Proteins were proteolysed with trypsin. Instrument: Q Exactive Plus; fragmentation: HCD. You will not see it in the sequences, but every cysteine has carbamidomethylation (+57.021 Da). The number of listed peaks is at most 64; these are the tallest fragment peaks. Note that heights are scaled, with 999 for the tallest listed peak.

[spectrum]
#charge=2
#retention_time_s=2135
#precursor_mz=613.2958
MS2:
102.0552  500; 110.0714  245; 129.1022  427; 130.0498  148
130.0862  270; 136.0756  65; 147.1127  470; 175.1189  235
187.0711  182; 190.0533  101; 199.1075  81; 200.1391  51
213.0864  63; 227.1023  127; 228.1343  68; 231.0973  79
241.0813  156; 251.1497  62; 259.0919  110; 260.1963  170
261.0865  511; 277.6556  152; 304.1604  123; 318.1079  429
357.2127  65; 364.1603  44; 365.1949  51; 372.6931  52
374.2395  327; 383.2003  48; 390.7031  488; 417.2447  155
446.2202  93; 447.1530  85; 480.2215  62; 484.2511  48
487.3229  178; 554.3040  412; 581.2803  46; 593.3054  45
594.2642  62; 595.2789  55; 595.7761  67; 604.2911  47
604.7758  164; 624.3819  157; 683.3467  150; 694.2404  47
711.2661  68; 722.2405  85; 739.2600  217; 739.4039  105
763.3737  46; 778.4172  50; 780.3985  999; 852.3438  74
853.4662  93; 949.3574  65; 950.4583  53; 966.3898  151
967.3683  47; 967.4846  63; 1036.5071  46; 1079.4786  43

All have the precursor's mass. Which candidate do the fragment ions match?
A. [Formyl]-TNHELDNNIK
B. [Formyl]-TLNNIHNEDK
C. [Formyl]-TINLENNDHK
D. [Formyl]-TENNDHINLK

D ([Formyl]-TENNDHINLK).

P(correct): 0.85
What each peak is: 147.1127 is y1, 260.1963 is y2, 374.2395 is y3, 487.3229 is y4, 624.3819 is y5, 739.4039 is y6, 484.2511 is y8^2, 130.0498 is b1, 259.0919 is b2, 739.2600 is b6, 852.3438 is b7, 966.3898 is b8, 1079.4786 is b9, 129.1022 is y1-18, 130.0862 is y1-17, 357.2127 is y3-17, 241.0813 is b2-18, 722.2405 is b6-17, 949.3574 is b8-17, 102.0552 is a1, 231.0973 is a2, 711.2661 is a6, 604.2911 is parent-18^2, 604.7758 is parent-17^2, 200.1391 is internal-IN-28, 228.1343 is internal-IN, 251.1497 is internal-HI, 365.1949 is internal-HIN, 480.2215 is internal-NDHI, 110.0714 is imm H